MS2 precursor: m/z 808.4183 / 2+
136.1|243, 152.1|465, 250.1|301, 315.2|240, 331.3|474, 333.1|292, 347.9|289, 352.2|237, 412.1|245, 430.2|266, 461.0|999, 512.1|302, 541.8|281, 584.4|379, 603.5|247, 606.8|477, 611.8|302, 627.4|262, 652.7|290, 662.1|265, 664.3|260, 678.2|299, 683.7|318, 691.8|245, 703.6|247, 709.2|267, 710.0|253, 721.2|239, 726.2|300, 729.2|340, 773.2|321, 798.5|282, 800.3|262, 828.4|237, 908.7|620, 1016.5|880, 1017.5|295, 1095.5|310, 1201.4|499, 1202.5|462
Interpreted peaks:
ion	m/z
y_6	729.2
y_7 +A	800.3
y_9 +TD	1016.5
y_11 +NA	1201.4
b_5-NH3	512.1
y_9 13C	1017.5
y_11 13C	1202.5
Best match: LATENATDAEIAQLR, 0.85
PTMs: none; Formula: C67H114N20O26; Monoisotopic mass: 1614.8213 Da; Precursor mass error: +0.5 ppm; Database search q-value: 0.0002; From protein: GntR family transcriptional regulator (H16_B1718, Q0K0H1); Residues: 117-131; Stretches of unproven order: L1-E4, N5-A6, T7-D8, E10-R15

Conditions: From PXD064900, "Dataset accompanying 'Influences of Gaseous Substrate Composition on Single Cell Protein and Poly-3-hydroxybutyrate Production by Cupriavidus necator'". The sample originates from Cupriavidus necator H16. Cell lysis and trypsin digestion by pressure cycling; nanoLC 240 min on Ultimate 3000 with Orbitrap Fusion Lumos, data-dependent OT-IT acquisition; label-free quantification in Proteome Discoverer. Sample details: strain: H16 (ATCC 17699); material: cell pellet; medium: defined minimal medium DSM 55 modified. The proteins underwent trypsin digestion. The mass spectrometer used for acquisition was Orbitrap Fusion Lumos. Low-resolution MS/MS; allow 0.5 m/z on fragment masses.